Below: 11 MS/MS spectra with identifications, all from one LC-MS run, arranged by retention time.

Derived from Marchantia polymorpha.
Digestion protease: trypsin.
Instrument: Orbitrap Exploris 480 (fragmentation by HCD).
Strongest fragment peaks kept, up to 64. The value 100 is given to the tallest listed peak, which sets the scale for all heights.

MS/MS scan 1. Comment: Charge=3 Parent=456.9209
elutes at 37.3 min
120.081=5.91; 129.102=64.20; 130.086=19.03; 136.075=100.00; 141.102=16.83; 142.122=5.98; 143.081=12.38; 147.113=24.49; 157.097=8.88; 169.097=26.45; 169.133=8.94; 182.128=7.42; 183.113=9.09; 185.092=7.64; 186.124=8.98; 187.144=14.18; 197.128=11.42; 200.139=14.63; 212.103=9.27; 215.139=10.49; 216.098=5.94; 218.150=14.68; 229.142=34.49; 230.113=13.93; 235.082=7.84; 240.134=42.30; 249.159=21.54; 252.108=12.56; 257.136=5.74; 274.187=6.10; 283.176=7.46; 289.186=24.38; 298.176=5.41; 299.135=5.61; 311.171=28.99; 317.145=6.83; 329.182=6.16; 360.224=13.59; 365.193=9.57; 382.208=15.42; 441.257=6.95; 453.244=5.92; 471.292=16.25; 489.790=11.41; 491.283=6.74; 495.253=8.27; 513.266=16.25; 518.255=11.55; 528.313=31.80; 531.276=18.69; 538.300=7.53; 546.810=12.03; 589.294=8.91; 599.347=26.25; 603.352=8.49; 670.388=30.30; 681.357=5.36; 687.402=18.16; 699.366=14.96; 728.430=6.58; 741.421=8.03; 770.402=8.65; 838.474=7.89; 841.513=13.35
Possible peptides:
  LTTQSPAAAAPAAAK (secure)
Molecular formula: C59H101N17O20
Monoisotopic mass: 1367.7409 Da
Matched intensity: 53%
Residues the ladder does not order: L1-T2, T3-S5
Annotation: y1-H2O 129.102, internal PAA 240.134, y5++ 229.142, y6 528.313, y8 670.388, internal PAAA 311.171, y7 599.347, y1 147.113, y3 289.186, y1-NH3 130.086, b5 531.276, b5-H2O 513.266, internal PAAAA 382.208, b7 699.366, y2 218.150, y2-H2O 200.139, a2 187.144, y4 360.224, b2-H2O 197.128, b2 215.139, b8 770.402, y9 741.421, y10 838.474, internal TQS 317.145, internal TQS-H2O 299.135, b3-H2O 298.176, b7-H2O 681.357

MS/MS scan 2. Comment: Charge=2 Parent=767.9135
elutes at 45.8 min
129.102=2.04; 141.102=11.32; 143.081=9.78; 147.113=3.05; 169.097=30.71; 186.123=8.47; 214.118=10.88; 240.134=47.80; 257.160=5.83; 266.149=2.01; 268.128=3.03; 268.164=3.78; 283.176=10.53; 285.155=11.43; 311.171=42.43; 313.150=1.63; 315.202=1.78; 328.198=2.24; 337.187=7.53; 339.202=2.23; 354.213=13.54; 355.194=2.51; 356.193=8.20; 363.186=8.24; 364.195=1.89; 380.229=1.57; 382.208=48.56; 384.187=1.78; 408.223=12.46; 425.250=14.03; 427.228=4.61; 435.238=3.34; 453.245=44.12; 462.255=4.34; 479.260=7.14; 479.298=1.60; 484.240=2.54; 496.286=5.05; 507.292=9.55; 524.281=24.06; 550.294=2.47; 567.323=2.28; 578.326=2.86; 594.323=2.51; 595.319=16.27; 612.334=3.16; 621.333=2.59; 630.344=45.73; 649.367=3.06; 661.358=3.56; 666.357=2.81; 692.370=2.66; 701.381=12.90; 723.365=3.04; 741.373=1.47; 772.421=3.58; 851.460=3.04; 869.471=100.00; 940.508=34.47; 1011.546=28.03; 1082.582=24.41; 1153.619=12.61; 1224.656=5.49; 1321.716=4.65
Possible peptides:
  AAAPAAAAAPAAPAVSEK (secure)
Molecular formula: C67H111N19O22
Monoisotopic mass: 1533.8151 Da
Matched intensity: 92%
Protein: CRAL-TRIO domain-containing protein (AXG93_725s1210, A0A176WGG7)
Residues the ladder does not order: P13-A14, S16-E17
Annotation: y9 869.471, b5 382.208, internal AAP 240.134, y6 630.344, b6 453.245, b4 311.171, y10 940.508, internal AP 169.097, y11 1011.546, y12 1082.582, b7 524.281, b8 595.319, a6 425.250, a5 354.213, y7 701.381, y13 1153.619, internal PAAPA 408.223, internal AAAA 285.155, internal AP-CO 141.102, b3 214.118, a4 283.176, b2 143.081, internal PAAPAV 507.292, a3 186.123, y3 363.186, internal PAAP 337.187, y14 1224.656, a7 496.286, y15 1321.716, y4 462.255, internal PAV 268.164, y8 772.421, y15++ 661.358, y9++ 435.238, y6-H2O 612.334, y1 147.113, y9-H2O 851.460, b9 666.357, internal PAVSE 484.240, internal PAVS 355.194, a8 567.323, internal APAV 339.202, y1-H2O 129.102, b5-H2O 364.195

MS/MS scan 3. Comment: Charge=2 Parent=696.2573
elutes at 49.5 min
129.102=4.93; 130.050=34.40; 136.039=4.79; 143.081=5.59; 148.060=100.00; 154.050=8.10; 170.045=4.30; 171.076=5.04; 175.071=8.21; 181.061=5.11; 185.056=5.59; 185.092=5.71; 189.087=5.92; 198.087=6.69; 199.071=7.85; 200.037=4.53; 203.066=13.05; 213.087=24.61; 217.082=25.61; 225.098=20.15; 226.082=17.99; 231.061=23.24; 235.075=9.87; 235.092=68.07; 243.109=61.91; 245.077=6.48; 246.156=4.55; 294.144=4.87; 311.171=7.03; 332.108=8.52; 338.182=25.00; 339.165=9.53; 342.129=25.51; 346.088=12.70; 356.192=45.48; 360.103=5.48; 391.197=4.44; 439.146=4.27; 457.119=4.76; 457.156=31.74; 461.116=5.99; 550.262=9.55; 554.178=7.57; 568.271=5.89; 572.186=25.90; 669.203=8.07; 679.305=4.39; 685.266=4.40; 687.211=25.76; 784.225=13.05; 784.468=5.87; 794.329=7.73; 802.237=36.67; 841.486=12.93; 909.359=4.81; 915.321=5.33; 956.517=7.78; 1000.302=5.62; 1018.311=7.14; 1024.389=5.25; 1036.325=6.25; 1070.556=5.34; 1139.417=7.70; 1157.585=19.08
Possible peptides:
  QNLPDEDDDDSE (probable)
Molecular formula: C53H78N14O30
Monoisotopic mass: 1390.5008 Da
Matched intensity: 75%
Protein: Methylcrotonoyl-CoA carboxylase subunit alpha, mitochondrial (AXG93_3437s1140, A0A176W0T2)
Residues the ladder does not order: Q1-N2, P4-D5, E6-D10
Annotation: y1 148.060, y2 235.092, b2 243.109, b3 356.192, y1-H2O 130.050, internal PDED 457.156, internal PDEDD 572.186, internal PDEDDD 687.211, y2-H2O 217.082, internal PDE 342.129, b3-H2O 338.182, internal PD 213.087, internal DD 231.061, b2-H2O 225.098, b2-NH3 226.082, internal DS 203.066, internal DDD 346.088, b5-H2O 550.262, b3-NH3 339.165, y3-H2O 332.108, internal DS-CO 175.071, b7-H2O 794.329, b10-H2O 1139.417, y9-H2O 1018.311, internal DE 245.077, y9 1036.325, internal DDDD 461.116, b5 568.271, internal PD-CO 185.092, internal DS-H2O 185.056, internal DED 360.103, b9-H2O 1024.389, b8-H2O 909.359, b6-H2O 679.305

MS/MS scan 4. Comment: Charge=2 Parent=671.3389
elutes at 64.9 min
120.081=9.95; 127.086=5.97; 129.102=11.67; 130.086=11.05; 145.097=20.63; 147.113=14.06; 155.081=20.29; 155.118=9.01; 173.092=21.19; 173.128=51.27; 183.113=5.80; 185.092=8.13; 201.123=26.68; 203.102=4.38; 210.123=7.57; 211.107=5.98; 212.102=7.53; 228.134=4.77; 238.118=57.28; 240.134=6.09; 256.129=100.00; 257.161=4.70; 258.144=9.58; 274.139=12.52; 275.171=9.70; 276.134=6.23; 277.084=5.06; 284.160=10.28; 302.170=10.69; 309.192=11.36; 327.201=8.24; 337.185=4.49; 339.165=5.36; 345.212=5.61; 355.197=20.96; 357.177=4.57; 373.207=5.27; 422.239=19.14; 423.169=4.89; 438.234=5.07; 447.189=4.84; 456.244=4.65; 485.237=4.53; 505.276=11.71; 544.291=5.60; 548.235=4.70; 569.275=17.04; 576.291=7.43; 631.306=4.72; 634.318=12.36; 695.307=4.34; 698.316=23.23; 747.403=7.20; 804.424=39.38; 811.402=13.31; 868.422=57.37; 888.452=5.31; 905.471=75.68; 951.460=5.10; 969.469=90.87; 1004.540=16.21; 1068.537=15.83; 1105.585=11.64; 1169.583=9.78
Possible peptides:
  ATTVTGLEM[Oxidation]FQK (secure)
Molecular formula: C58H96N14O20S
Monoisotopic mass: 1340.6646 Da
Matched intensity: 84%
Residues the ladder does not order: A1-T2
Annotation: b3-H2O 256.129, y8 969.469, y8-CH4SO 905.471, y7 868.422, internal TV-CO 173.128, y7-CH4SO 804.424, internal TV 201.123, y5 698.316, b2 173.092, b4-H2O 355.197, a2 145.097, b2-H2O 155.081, y3 422.239, y4 569.275, y9-CH4SO 1004.540, y9 1068.537, y1 147.113, y6 811.402, b3 274.139, y5-CH4SO 634.318, y4-CH4SO 505.276, y1-H2O 129.102, y10-CH4SO 1105.585, y1-NH3 130.086, internal TTV 302.170, internal TTV-H2O 284.160, imm(F) 120.081, y10 1169.583, y2 275.171, y2-NH3 258.144, internal TT-H2O 185.092, y10-H2O++ 576.291, y6-CH4SO 747.403, internal FQ 276.134, internal TV-H2O 183.113, a4 345.212, b4 373.207, y8-H2O 951.460, internal EM[Oxidation] 277.084, internal M[Oxidation]FQ 423.169, internal GLEM[Oxidation] 447.189, y2-H2O 257.161, b5-H2O 456.244, y8++ 485.237, internal TT 203.102

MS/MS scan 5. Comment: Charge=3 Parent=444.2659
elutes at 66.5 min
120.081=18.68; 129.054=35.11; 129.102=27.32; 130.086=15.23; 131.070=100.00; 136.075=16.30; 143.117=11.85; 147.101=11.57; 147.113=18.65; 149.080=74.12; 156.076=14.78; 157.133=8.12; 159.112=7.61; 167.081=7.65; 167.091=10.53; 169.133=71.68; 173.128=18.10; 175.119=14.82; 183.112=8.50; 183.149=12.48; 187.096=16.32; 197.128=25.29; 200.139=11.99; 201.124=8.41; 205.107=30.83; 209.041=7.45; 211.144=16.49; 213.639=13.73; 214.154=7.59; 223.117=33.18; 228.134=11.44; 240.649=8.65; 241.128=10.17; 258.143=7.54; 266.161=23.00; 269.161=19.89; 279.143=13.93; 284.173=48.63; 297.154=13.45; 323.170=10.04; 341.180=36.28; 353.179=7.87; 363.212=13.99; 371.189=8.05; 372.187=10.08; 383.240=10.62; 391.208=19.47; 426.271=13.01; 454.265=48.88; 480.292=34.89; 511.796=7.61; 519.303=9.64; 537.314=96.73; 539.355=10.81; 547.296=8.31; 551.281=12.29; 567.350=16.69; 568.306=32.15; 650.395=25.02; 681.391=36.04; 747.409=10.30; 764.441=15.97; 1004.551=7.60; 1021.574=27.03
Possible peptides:
  IPVSGINIGPVHK (secure)
Molecular formula: C61H103N17O16
Monoisotopic mass: 1329.7769 Da
Matched intensity: 48%
Residues the ladder does not order: I1-P2, S4-G5
Annotation: y5 537.314, b5 454.265, y2 284.173, internal PVSG 341.180, b7 681.391, y4 480.292, internal PVSGIN 568.306, y1-H2O 129.102, y10 1021.574, y6 650.395, y2-H2O 266.161, y5++ 269.161, internal GPVH 391.208, y1 147.113, b6 567.350, b2 211.144, y7 764.441, y1-NH3 130.086, a5 426.271, a2 183.149, a6 539.355, y3 383.240, y7-NH3 747.409, internal SGIN 372.187, y4++ 240.649, y10-NH3 1004.551, internal SGI 258.143

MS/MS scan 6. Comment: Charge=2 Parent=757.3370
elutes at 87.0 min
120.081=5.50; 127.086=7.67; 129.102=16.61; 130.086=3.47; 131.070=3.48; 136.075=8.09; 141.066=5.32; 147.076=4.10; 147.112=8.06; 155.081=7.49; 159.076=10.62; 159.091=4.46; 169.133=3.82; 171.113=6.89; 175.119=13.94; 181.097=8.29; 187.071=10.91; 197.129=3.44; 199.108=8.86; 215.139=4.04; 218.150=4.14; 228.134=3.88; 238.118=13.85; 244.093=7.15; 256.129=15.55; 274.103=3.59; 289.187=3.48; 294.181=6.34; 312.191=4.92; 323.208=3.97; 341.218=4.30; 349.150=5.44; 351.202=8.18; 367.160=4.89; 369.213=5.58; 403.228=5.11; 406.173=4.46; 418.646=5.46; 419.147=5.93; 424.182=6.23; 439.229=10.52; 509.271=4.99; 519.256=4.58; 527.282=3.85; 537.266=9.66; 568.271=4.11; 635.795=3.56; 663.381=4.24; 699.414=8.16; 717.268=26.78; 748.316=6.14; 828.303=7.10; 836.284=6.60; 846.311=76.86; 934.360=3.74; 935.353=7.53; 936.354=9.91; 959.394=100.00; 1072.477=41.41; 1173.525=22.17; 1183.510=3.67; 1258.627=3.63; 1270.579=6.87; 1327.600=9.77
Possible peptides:
  GEGPTLIEC[Methylthio]ETYR (secure)
Molecular formula: C63H100N16O23S2
Monoisotopic mass: 1512.6589 Da
Matched intensity: 72%
Protein: Pyruvate dehydrogenase E1 component subunit alpha (AXG93_1052s1020, A0A176VU04)
Residues the ladder does not order: G1-E2, T11-Y12
Annotation: y7 959.394, y6 846.311, y8 1072.477, y5 717.268, y9 1173.525, internal GPT 256.129, y1 175.119, internal GPT-H2O 238.118, b2 187.071, a2 159.076, y3 439.229, y11 1327.600, b6-H2O 537.266, internal PT 199.108, internal PT-H2O 181.097, imm(Y) 136.075, internal GP-CO 127.086, internal GP 155.081, b3 244.093, y6-H2O 828.303, internal PT-CO 171.113, y10 1270.579, internal PTL-H2O 294.181, b5-H2O 424.182, internal GPTL 369.213, internal PTL 312.191, y4 568.271, internal TL 215.139, y10++ 635.795, internal TL-H2O 197.129

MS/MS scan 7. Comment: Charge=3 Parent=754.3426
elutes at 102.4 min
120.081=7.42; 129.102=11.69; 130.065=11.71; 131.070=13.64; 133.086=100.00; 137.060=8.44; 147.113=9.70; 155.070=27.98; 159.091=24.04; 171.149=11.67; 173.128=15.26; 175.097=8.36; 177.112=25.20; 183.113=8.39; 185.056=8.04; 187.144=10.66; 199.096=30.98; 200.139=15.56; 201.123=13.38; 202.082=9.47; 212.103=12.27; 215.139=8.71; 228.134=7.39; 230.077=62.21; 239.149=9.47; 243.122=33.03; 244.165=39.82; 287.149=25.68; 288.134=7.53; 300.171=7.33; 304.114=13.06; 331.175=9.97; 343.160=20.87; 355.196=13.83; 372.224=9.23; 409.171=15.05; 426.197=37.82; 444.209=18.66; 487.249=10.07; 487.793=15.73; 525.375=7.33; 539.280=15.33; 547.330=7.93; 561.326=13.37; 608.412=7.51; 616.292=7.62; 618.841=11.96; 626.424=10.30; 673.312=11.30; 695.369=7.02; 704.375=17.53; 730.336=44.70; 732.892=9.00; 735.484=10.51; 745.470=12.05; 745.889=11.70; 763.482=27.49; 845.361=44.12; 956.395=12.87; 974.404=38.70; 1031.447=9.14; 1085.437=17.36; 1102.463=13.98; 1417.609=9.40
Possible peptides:
  DNLTLWTSDLQEDGGEDQPK (secure)
Molecular formula: C95H145N25O39
Monoisotopic mass: 2260.0131 Da
Matched intensity: 49%
Residues the ladder does not order: D1-N2, L5-T7, S8-L10
Annotation: b2 230.077, y7 730.336, y8 845.361, y2 244.165, y9 974.404, b4-H2O 426.197, imm(W) 159.091, b3 343.160, b4 444.209, y10-NH3 1085.437, internal NL-CO 200.139, b5-H2O 539.280, y10 1102.463, y3-NH3 355.196, internal TSD 304.114, y9-H2O 956.395, y1-H2O 129.102, y6 673.312, internal LT-CO 187.144, y4 487.249, y1 147.113, a2 202.082, y13 1417.609, y3 372.224, internal LT 215.139, y5 616.292, internal WT 288.134, internal NL 228.134, internal LW 300.171

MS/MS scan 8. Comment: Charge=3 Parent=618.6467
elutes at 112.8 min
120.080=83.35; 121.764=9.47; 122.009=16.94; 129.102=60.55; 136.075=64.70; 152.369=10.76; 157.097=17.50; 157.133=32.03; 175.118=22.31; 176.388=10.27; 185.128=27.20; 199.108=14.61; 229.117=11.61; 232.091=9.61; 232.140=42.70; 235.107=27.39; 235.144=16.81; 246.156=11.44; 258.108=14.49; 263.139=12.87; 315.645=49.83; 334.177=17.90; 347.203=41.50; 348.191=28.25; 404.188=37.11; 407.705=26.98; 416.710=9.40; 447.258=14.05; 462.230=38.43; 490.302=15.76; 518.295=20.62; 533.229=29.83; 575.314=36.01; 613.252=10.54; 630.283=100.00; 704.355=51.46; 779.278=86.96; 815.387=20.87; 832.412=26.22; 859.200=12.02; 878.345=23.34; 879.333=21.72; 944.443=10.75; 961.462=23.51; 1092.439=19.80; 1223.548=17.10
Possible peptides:
  LAYVAIDFEQELDTAR (secure)
Molecular formula: C83H128N20O28
Monoisotopic mass: 1852.9207 Da
Matched intensity: 55%
Protein: Actin (AXG93_763s1210, A0A176WPQ5)
Residues the ladder does not order: L1-A2, D7-F8
Annotation: imm(F) 120.080, imm(Y) 136.075, y6 704.355, y3 347.203, y4 462.230, y5 575.314, a2 157.133, b3 348.191, internal AY 235.107, b2 185.128, y7-H2O++ 407.705, y7 832.412, y8 961.462, y1 175.118, y7-NH3 815.387, b5 518.295, internal AYV 334.177, y10 1223.548, internal YV-CO 235.144, a5 490.302, internal EQ 258.108, b4 447.258, internal YV 263.139, internal ID 229.117, y2 246.156, y7++ 416.710
Looks chimeric with: GVSGSC[Methylthio]NIDVVC[Methylthio]PEGDGR (3+), giving b2 157.097, y2 232.140, y4 404.188, y5 533.229, y6 630.283, y7 779.278, y8 878.345, b9 879.333, y10 1092.439

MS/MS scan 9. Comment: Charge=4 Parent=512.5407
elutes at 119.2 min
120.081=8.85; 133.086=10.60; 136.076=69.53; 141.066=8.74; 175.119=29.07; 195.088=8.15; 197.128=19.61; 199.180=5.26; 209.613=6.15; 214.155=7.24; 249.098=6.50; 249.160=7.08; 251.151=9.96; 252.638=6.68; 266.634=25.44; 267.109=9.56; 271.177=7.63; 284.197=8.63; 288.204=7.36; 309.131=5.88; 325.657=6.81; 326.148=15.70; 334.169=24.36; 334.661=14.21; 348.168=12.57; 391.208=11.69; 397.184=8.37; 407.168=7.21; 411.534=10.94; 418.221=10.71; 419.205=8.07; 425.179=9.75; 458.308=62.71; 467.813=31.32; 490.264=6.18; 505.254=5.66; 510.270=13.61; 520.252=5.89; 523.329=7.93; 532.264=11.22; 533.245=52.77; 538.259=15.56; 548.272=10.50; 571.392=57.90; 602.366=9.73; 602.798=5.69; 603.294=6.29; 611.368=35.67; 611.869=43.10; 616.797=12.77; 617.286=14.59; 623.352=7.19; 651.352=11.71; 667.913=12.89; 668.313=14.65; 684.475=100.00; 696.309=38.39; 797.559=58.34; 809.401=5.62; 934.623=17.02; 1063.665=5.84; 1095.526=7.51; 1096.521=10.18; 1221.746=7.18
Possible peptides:
  QLGHNYIGTEHLLLGLLR (secure)
Molecular formula: C93H151N27O25
Monoisotopic mass: 2046.1374 Da
Matched intensity: 75%
Residues the ladder does not order: Q1-Y6, G8-T9, G15-L16
Annotation: y6 684.475, imm(Y) 136.076, y4 458.308, y7 797.559, y5 571.392, b5-NH3 533.245, y11++ isotope 611.869, b6-NH3 696.309, y11++ 611.368, y8++ 467.813, y1 175.119, b5-H2O++ 266.634, y8 934.623, b11-NH3++ 617.286, y12++ 667.913, b11-H2O++ 616.797, b6-H2O++ 348.168, b5-H2O 532.264, b4-H2O 418.221, b10-H2O isotope 1096.521, internal HL 251.151, internal GTEH 425.179, y11-H2O++ 602.366, internal EH 267.109, internal LLG 284.197, internal GH 195.088, b4-NH3 419.205, y9-H2O++ 523.329, a3 271.177, b10-H2O 1095.526, y2 288.204, a2 214.155, internal EH-H2O 249.098, b4-H2O++ 209.613, internal GHN 309.131, y9 1063.665, b7-NH3 809.401

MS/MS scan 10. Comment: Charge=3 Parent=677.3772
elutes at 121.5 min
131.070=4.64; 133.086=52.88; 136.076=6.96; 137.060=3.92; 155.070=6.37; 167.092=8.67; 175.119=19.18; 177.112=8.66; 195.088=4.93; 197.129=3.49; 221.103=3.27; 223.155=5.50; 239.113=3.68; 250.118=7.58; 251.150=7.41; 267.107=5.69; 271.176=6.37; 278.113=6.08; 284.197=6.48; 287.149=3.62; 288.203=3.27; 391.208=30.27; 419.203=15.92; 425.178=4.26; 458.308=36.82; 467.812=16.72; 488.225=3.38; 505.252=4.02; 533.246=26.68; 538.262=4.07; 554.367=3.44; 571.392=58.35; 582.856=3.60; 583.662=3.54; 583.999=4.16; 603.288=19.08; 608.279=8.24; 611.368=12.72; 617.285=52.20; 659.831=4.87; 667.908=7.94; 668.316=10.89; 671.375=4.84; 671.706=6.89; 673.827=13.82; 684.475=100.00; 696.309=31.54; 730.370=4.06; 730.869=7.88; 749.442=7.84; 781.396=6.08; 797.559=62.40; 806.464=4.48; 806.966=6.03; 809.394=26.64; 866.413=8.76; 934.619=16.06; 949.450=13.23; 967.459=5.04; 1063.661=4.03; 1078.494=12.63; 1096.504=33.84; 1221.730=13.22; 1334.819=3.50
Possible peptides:
  [Gln->pyro-Glu]-QLGHNYIGTEHLLLGLLR (secure)
Molecular formula: C93H148N26O25
Monoisotopic mass: 2029.1109 Da
Matched intensity: 86%
Residues the ladder does not order: Q1-G3, G15-L16
Annotation: y6 684.475, y7 797.559, y5 571.392, b11++ 617.285, y4 458.308, b10 1096.504, b6 696.309, a4 391.208, b5 533.246, b7 809.394, y1 175.119, y8++ 467.812, y8 934.619, b4 419.203, b12++ 673.827, b9-H2O 949.450, y11 1221.730, y11++ 611.368, b10-H2O 1078.494, a6 668.316, b8 866.413, internal GH-CO 167.092, b11-H2O++ 608.279, y12++ 667.908, y13++ 749.442, internal NY-CO 250.118, internal HL 251.150, imm(Y) 136.076, p-NH3+++ 671.706, internal LLG 284.197, y2-NH3 271.176, internal NY 278.113, a7 781.396, y14++ isotope 806.966, internal EH 267.107, internal HL-CO 223.155, b9 967.459, internal GH 195.088, p-H2O+++ 671.375, y14++ 806.464, internal GTEH 425.178, y15+++ isotope 583.999, b13++ 730.370, y9 1063.661, a5 505.252, internal EH-CO 239.113, y10++ 582.856, y15+++ 583.662, y12 1334.819, a2 197.129, y5-NH3 554.367, y2 288.203

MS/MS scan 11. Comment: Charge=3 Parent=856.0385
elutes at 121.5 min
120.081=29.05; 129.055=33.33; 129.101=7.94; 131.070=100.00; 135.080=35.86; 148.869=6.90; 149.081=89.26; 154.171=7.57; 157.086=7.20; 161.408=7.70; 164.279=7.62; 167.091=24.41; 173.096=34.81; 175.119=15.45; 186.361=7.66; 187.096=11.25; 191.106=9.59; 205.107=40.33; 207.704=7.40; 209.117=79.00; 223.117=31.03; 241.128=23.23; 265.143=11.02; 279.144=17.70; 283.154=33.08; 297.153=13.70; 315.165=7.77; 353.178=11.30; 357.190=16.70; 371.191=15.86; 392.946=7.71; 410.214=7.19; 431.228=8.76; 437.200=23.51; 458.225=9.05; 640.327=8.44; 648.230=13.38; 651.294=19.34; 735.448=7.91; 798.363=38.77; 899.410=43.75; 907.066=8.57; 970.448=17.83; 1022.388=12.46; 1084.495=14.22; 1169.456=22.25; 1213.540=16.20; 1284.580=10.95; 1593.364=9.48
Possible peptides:
  C[Methylthio]TM[Oxidation]LHPGYGFLAENATFVDIC[Methylthio]R (secure)
Molecular formula: C111H168N28O32S5
Monoisotopic mass: 2565.0983 Da
Matched intensity: 27%
Protein: Biotin carboxylase (AXG93_669s1170, A0A176W9Z8)
Residues the ladder does not order: C1-H5, P6-G9, V18-D19, I20-C21
Annotation: y7 899.410, y6 798.363, imm(F) 120.081, y3 437.200, b10 1169.456, y5 651.294, y8 970.448, y10 1213.540, y1 175.119, y9 1084.495, b5 648.230, b9 1022.388, y11 1284.580